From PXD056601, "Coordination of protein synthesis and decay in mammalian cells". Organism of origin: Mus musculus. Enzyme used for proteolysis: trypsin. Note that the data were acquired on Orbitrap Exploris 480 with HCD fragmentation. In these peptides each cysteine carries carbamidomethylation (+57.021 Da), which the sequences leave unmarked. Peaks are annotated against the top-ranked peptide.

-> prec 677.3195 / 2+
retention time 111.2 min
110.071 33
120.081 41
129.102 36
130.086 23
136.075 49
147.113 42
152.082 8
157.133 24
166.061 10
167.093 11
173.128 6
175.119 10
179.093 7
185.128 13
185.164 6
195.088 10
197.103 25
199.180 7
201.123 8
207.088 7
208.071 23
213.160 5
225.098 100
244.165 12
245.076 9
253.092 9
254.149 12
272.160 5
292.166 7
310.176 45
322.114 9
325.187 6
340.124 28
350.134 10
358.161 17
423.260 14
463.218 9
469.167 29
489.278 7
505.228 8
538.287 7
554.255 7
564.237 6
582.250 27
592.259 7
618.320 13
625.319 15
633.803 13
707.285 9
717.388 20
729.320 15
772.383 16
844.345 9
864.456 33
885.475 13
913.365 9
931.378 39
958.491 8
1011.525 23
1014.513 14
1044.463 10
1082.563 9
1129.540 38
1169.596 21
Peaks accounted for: 147.113 [y1+ +K], 310.176 [y2+ +Y], 423.260 [y3+ +I], 538.287 [y4+ +D], 625.319 [y5+ +S], 772.383 [y6+ +F], 885.475 [y7+ +L], 1014.513 [y8+ +E], 1129.540 [y9+ +D], 633.803 [y10++ +H], 225.098 [b2+ +SH], 340.124 [b3+ +D], 469.167 [b4+ +E], 582.250 [b5+ +L], 729.320 [b6+ +F], 931.378 [b8+ +SD], 1044.463 [b9+ +I], 129.102 [y1-H2O+], 130.086 [y1-NH3+], 292.166 [y2-H2O+], 207.088 [b2-H2O+], 322.114 [b3-H2O+], 564.237 [b5-H2O+], 913.365 [b8-H2O+], 197.103 [a2+], 554.255 [a5+], 245.076 [int. DE], 253.092 [int. HD], 350.134 [int. FSD], 358.161 [int. DEL], 463.218 [int. LFSD], 505.228 [int. DELF], 110.071 [H immonium], 120.081 [F immonium], 136.075 [Y immonium]
Sequence: SHDELFSDIYK, probability 99%
Modified residues: none
Elemental formula: C61H88N14O21
Precursor mass error: -0.3 ppm
Intensity explained: 70%
Backbone bonds with an ion: 10 of 10
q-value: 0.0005
Protein match: Translationally-controlled tumor protein (Tpt1, P63028)
Measured neutral mass: 1352.624 Da
Specificity: one end was not made by the enzyme
Stretches of unproven order: none